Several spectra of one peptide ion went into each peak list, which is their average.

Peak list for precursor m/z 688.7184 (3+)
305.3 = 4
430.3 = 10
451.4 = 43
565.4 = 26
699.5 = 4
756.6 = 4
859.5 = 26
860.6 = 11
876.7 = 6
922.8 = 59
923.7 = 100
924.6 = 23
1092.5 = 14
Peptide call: [+304.2054]-AADLALLGC[+57.0215]FYNK[+304.2054]
Posterior probability: 90%
Mods: an iTRAQ 8-plex tag on the N-terminus, carbamidomethylation on C9 and an iTRAQ 8-plex tag on K13
Elemental formula: C80[13C]14H150N22[15N]2O25S
Explained intensity: 40%
Bond coverage: 4 of 12
Fragment ions:
305.3 = 4 [unassigned]
430.3 = 10 [b6++]
451.4 = 43 [y1]
565.4 = 26 [y2]
699.5 = 4 [unassigned]
756.6 = 4 [unassigned]
859.5 = 26 [b6]
860.6 = 11 [b6 isotope]
876.7 = 6 [unassigned]
922.8 = 59 [unassigned]
923.7 = 100 [unassigned]
924.6 = 23 [unassigned]
1092.5 = 14 [y6]

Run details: The sample analysed here came from Arabidopsis thaliana. How were the ions fragmented? By CID. Fragment masses are of low resolution, good to about 0.5 m/z.